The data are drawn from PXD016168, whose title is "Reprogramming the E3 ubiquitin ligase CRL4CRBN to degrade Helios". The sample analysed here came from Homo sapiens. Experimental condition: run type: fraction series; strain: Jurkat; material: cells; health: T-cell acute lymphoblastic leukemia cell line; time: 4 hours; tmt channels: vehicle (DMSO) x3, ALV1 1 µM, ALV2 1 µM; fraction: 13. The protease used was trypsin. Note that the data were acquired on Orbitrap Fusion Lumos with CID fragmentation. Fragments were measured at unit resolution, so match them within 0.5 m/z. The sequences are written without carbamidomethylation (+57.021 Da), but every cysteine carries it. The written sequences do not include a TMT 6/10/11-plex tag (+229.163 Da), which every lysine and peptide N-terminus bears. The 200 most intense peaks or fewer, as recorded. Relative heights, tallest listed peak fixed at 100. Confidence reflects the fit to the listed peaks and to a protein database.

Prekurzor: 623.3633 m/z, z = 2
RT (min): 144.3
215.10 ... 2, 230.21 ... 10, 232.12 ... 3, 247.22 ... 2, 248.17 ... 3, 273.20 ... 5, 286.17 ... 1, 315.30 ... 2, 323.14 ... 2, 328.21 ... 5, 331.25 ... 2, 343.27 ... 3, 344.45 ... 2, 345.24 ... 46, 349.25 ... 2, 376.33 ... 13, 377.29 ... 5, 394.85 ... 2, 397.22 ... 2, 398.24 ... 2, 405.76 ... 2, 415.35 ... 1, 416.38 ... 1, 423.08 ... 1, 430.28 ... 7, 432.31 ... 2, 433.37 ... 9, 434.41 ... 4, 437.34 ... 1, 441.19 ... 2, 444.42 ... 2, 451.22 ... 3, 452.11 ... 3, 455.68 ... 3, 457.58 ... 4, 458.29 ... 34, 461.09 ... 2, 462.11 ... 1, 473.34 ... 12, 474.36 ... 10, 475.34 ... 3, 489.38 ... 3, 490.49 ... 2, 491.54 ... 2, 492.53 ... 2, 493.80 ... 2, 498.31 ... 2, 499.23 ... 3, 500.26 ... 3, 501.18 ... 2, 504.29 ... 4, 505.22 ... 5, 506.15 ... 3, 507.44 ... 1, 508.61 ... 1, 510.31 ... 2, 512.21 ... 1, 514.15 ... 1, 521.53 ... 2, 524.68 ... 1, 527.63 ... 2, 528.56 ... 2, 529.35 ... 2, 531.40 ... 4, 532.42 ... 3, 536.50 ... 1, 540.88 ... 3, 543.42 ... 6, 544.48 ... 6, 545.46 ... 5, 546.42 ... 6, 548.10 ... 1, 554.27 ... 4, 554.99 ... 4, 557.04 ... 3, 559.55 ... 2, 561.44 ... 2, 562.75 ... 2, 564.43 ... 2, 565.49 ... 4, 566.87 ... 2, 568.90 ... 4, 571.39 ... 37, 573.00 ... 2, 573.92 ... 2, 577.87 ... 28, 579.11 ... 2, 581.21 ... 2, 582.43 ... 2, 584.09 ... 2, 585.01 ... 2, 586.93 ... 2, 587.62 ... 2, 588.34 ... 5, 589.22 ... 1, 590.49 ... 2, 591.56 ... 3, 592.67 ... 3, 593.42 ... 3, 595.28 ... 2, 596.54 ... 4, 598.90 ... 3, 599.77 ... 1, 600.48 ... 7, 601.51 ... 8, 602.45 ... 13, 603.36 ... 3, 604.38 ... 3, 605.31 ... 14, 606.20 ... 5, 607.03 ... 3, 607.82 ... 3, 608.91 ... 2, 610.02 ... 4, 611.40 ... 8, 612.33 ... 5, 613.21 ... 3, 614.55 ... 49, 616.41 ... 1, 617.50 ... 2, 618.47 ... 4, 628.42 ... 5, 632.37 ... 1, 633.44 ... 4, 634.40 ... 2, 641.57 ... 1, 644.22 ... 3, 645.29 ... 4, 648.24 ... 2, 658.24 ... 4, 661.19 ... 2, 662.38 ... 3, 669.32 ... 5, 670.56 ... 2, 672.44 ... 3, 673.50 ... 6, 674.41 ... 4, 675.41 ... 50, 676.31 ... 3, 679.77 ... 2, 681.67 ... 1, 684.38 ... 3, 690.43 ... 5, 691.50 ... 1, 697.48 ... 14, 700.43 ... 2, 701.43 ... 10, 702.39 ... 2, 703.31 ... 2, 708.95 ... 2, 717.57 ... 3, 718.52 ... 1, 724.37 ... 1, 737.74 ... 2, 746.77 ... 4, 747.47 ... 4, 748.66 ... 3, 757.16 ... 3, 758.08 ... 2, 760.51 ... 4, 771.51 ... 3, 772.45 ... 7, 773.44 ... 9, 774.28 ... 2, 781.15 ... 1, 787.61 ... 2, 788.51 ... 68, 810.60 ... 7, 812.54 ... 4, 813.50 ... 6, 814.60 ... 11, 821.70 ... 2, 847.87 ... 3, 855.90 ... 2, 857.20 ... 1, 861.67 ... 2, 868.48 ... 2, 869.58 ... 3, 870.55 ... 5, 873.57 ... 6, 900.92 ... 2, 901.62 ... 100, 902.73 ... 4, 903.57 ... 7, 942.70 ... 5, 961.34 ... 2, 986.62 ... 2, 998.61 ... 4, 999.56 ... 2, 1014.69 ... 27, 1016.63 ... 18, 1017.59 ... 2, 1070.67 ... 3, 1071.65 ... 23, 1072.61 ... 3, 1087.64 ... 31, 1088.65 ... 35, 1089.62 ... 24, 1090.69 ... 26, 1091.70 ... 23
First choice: DLIGCIIGR
Chance of being right: 0.99
Alternatives: none in contention
Mods: only the fixed ones; Precursor mass error: +0.5 ppm; Intensity explained: 37%; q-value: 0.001; Specificity: one end was not made by the enzyme; Stretches of unproven order: C5-I7
Interpreted peaks: 232.12 is y2, 345.24 is y3 or b1, 458.29 is b2 or y4, 543.42 is a3, 571.39 is b3, 614.55 is precursor-18^2, 618.47 is y5, 628.42 is b4, 675.41 is y6, 676.31 is y6 iso1, 788.51 is y7, 901.62 is y8, 902.73 is y8 iso1, 1014.69 is b7, 1071.65 is b8, 1072.61 is b8 iso1